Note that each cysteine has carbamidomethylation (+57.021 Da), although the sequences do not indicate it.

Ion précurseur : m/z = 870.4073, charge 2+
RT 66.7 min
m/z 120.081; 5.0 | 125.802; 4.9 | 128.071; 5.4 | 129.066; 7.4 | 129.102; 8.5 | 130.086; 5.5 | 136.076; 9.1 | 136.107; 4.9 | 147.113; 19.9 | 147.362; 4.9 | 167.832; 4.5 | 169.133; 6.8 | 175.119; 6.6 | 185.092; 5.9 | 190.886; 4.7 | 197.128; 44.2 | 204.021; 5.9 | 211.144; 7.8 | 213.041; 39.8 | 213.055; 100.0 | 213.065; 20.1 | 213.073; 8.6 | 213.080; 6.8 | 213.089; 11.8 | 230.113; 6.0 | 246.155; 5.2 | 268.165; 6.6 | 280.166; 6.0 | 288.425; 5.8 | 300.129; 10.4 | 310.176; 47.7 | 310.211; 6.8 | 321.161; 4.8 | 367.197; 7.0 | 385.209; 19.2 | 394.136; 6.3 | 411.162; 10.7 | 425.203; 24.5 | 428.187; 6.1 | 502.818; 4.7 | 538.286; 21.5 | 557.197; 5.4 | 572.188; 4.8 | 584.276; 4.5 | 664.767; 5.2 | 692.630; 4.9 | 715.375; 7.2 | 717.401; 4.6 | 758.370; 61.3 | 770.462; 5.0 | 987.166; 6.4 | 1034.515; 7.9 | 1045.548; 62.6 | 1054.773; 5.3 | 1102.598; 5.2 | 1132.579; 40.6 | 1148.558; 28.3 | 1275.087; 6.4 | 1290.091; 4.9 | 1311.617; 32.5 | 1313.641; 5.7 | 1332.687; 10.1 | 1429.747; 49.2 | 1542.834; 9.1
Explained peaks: y1 147.11, y2 310.18, y3 425.20, y4 538.29, y6 758.37, y8 1034.52, y9 1148.56, y10 1311.62, b2 129.07, b4 300.13, b5 428.19, y1-H2O 129.10, y1-NH3 130.09, b5-NH3 411.16, Imm-Y 136.08
Interpretation: GAGNQYNYIGYLDYK via the M+1 peak
Match confidence: 90%
Monoisotopic mass: 1737.7999 Da; Intensity explained: 33%; Bonds covered: 10 of 14; Protein match: Glycosyltransferase 8 domain-containing protein 1 (GLT8D1, Q68CQ7); Protein positions: 211-225; Protein's organism: Homo sapiens; Neutral mass: 1738.800 Da (M+1 peak)

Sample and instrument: Organism of origin: Homo sapiens. The sample: strain: primary adipose-derived stem cells; medium: StemPro E8 serum- and albumin-free medium; time: 24 h preconditioning; method: nanoUPLC C18 reversed phase, Q Exactive Plus, positive mode, label-free. The digesting enzyme was trypsin. Ions fragmented via HCD.